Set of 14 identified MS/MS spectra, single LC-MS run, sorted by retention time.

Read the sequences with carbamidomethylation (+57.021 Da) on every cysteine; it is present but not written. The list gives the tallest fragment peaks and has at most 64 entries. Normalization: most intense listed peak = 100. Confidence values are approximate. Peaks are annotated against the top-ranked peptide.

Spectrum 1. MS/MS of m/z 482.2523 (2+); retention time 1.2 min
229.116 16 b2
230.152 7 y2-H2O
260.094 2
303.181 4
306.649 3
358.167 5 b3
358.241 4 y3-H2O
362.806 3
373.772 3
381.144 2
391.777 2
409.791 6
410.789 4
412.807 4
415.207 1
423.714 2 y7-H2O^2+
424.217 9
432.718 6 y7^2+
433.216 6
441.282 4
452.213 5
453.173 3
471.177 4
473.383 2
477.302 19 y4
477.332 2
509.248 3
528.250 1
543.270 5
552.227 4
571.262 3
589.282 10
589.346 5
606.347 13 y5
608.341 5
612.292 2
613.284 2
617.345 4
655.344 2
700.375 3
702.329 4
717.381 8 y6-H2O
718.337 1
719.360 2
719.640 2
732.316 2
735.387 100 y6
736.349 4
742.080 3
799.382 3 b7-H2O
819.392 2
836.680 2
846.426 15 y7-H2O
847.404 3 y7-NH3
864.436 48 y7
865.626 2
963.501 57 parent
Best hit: VEEETKTK, 98%
Mods: none; Formula: C40H70N10O17; Calculated monoisotopic mass: 962.4920 Da; Neutral mass: 962.490 Da

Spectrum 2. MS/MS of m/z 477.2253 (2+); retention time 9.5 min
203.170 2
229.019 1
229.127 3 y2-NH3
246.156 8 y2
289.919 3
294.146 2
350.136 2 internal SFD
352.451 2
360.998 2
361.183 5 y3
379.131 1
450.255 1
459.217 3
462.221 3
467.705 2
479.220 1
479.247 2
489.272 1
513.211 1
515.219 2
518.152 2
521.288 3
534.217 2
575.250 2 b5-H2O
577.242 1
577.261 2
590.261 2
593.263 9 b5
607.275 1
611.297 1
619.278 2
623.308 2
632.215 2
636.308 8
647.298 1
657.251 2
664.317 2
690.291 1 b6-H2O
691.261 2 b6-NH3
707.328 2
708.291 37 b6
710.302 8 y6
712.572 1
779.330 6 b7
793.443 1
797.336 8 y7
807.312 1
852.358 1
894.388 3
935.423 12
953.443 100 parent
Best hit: RSSFDDAR, 99%
Mods: none; Formula: C38H60N14O15; Calculated monoisotopic mass: 952.4363 Da; Neutral mass: 952.436 Da

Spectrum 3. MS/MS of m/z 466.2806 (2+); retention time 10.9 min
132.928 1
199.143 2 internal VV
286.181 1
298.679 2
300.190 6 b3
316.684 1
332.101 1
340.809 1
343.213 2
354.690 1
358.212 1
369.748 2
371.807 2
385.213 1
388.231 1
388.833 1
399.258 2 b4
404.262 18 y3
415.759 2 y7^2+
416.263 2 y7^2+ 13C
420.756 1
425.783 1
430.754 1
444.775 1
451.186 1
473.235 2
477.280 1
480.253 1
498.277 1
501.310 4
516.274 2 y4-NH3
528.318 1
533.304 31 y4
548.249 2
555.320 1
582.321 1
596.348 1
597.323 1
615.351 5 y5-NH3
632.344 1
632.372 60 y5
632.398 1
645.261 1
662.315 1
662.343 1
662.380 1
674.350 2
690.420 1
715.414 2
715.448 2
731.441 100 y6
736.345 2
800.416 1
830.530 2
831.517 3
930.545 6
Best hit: TVVVETKR, 99%
Mods: none; Formula: C40H74N12O13; Calculated monoisotopic mass: 930.5498 Da; Neutral mass: 930.547 Da

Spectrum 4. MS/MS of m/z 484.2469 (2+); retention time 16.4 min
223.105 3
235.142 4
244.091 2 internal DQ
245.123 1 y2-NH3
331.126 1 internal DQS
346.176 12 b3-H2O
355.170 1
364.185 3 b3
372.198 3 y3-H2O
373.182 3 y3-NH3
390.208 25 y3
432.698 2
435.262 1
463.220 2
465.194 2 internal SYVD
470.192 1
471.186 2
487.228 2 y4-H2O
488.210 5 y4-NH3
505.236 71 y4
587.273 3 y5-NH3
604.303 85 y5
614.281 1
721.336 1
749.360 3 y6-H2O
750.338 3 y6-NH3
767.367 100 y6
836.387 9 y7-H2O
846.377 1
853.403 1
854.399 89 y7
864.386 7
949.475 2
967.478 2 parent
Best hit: LSYVDQSR, 99%
Mods: none; Formula: C41H66N12O15; Calculated monoisotopic mass: 966.4771 Da; Neutral mass: 966.479 Da

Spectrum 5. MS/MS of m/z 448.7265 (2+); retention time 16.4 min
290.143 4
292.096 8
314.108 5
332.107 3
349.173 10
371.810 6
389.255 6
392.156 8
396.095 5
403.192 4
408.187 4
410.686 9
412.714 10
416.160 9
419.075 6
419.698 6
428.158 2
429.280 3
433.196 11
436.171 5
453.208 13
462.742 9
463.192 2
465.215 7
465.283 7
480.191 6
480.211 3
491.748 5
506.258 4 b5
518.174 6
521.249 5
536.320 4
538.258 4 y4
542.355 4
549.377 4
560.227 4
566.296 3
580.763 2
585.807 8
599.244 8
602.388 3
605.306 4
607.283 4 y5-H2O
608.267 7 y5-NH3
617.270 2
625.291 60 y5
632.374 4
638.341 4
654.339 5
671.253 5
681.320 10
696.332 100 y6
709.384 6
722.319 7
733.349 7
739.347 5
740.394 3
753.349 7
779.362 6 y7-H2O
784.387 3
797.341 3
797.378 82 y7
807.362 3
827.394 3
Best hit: VTASFSER, 99%
Mods: none; Formula: C38H61N11O14; Calculated monoisotopic mass: 895.4399 Da; Neutral mass: 895.438 Da

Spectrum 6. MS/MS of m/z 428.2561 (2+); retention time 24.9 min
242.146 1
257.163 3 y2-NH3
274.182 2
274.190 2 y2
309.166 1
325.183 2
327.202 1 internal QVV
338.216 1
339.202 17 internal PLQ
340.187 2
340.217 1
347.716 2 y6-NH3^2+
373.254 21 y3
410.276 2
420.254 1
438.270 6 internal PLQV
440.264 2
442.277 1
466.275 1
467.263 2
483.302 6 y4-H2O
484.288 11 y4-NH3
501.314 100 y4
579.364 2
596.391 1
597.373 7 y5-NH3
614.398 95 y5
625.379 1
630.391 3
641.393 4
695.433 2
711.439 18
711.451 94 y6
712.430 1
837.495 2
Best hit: GSPLQVVR, 99%
Mods: none; Formula: C37H66N12O11; Calculated monoisotopic mass: 854.4974 Da; Neutral mass: 854.498 Da

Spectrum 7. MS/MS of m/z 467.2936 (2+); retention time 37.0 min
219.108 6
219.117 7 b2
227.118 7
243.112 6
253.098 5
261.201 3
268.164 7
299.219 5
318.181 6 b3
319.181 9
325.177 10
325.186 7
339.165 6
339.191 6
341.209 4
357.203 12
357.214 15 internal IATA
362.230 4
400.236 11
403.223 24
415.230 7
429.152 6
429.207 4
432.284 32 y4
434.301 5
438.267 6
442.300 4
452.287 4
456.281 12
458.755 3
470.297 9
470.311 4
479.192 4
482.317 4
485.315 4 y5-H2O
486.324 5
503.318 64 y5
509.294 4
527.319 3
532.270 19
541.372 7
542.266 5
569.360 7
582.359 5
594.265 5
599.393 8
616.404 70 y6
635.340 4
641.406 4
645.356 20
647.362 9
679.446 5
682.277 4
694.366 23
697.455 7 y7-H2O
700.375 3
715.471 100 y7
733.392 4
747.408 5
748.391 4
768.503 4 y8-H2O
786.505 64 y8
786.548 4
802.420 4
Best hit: FAVIATALK, 99%
Mods: none; Formula: C45H76N10O11; Calculated monoisotopic mass: 932.5695 Da; Neutral mass: 932.573 Da

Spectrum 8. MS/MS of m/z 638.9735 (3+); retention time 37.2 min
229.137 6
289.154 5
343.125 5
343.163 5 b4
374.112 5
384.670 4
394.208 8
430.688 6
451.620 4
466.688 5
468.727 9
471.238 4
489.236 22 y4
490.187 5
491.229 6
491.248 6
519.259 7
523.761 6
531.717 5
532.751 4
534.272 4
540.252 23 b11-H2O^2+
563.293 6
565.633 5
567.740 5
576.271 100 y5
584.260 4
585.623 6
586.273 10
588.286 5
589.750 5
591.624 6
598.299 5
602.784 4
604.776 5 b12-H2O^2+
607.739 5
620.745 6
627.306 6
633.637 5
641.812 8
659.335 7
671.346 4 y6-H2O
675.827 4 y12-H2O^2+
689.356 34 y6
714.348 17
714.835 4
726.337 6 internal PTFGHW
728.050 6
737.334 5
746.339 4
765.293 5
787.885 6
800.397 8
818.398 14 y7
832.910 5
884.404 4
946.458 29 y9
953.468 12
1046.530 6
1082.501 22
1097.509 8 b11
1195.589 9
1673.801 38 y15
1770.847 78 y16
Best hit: GSPTFGHWVGAELSAENR, 90%
Mods: none; Formula: C84H123N25O27; Calculated monoisotopic mass: 1913.9020 Da; Neutral mass: 1913.899 Da

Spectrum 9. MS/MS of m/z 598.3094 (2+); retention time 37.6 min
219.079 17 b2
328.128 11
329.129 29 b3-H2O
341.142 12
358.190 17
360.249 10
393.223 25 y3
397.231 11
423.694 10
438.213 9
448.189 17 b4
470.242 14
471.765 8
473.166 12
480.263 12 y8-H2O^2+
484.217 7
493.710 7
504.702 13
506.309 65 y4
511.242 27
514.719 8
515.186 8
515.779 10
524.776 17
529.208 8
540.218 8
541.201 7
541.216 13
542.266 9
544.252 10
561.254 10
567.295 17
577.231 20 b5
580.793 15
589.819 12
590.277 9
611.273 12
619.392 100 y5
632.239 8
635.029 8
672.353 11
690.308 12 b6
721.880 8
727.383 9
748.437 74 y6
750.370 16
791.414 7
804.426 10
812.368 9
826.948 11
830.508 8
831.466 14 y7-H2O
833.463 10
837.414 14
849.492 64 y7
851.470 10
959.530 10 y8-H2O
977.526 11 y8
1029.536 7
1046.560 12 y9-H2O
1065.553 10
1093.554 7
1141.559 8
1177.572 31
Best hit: MSQTEILAFR, 99%
Mods: none; Formula: C52H86N14O16S; Calculated monoisotopic mass: 1194.6067 Da; Neutral mass: 1194.604 Da

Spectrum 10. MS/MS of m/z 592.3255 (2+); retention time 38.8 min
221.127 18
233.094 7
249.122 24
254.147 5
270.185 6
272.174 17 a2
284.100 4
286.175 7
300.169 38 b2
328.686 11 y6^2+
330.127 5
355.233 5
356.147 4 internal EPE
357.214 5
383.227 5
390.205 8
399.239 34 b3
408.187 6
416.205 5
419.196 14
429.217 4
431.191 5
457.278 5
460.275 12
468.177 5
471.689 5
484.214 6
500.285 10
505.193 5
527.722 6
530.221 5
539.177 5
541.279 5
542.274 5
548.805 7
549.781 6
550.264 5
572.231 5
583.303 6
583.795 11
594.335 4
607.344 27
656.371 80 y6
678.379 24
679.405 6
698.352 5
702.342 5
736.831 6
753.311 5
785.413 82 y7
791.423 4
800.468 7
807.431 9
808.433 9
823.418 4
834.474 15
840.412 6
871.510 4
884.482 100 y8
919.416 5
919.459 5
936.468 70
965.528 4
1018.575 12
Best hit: LWVEPELAAR, 90%
Mods: none; Formula: C55H86N14O15; Calculated monoisotopic mass: 1182.6397 Da; Neutral mass: 1182.636 Da
Looks chimeric with: TFEEAFEAIK, 2+, precursor 592.79. Ions: b2 249.122, y4 460.275, y5 607.344, y6 678.379, y8 936.468

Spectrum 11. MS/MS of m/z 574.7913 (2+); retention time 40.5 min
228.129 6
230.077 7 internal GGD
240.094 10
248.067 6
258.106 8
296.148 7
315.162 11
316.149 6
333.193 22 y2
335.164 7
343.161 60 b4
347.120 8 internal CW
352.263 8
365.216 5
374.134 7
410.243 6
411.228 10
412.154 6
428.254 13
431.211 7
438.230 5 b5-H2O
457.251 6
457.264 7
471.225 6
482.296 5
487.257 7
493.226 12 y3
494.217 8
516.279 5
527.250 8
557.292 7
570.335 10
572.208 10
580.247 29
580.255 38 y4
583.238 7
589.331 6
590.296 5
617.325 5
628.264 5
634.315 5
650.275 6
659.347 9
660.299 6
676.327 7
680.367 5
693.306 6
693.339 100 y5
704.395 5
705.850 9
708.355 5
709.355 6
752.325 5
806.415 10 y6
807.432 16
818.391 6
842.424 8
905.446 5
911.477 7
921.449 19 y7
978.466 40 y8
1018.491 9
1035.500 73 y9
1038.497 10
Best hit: LGGDILSCWK, 99%
Mods: only the fixed ones; Formula: C51H81N13O15S; Calculated monoisotopic mass: 1147.5696 Da; Neutral mass: 1147.568 Da

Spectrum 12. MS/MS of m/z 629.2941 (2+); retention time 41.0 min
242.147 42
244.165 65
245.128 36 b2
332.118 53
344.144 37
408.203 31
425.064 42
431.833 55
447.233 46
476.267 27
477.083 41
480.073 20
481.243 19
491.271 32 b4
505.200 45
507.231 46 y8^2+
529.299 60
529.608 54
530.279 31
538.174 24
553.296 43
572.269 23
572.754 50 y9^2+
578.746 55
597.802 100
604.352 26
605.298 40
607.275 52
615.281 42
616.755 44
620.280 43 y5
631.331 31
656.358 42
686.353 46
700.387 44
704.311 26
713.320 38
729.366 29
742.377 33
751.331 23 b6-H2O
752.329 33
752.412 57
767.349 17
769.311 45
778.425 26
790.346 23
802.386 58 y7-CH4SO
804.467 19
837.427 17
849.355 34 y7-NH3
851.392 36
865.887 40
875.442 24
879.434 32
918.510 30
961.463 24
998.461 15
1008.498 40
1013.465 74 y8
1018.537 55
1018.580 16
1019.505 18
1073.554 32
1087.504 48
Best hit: IMFVM[Oxidation]MNEAR, 85%; IMFVMM[Oxidation]NEAR, 5%
Localization is not certain.
Mods: oxidation on M5; Formula: C53H88N14O15S3; Calculated monoisotopic mass: 1256.5716 Da; Neutral mass: 1256.574 Da

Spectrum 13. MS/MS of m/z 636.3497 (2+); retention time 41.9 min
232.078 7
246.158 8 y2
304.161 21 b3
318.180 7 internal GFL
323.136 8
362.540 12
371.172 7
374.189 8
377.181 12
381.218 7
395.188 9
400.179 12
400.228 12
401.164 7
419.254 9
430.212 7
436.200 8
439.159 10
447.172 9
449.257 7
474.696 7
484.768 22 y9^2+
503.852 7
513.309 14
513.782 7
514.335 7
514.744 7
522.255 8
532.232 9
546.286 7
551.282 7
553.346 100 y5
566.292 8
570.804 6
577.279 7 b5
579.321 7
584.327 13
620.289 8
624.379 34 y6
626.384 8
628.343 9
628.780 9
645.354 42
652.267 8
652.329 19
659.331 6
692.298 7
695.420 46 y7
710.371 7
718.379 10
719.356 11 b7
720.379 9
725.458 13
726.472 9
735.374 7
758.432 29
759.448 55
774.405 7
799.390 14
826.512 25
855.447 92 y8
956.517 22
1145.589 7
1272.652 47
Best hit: VGFLCAAPPLAR, 99%
Mods: only the fixed ones; Formula: C58H94N16O14S; Calculated monoisotopic mass: 1270.6856 Da; Neutral mass: 1270.685 Da

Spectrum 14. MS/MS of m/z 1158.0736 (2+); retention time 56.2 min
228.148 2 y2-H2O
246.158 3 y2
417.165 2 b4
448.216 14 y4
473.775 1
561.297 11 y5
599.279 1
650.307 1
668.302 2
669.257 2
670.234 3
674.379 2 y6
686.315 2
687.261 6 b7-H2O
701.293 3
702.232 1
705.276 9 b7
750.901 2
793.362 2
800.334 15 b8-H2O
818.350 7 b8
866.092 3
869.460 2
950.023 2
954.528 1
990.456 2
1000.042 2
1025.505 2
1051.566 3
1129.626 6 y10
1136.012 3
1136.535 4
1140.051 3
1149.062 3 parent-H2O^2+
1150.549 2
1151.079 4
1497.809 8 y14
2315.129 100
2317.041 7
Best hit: DSDVSNSLPDGVLDNILISDAR, 90%
Mods: none; Formula: C96H159N27O39; Calculated monoisotopic mass: 2314.1288 Da; Neutral mass: 2314.133 Da

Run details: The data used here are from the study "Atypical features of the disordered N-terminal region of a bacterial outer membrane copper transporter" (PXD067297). Sample from Caulobacter vibrioides NA1000. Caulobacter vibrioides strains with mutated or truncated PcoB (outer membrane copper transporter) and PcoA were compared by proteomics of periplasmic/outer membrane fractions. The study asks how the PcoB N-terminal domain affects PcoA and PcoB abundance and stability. Experimental condition: strain: NA1000; medium: PYE. The digest was prepared with trypsin. Measured on timsTOF Pro.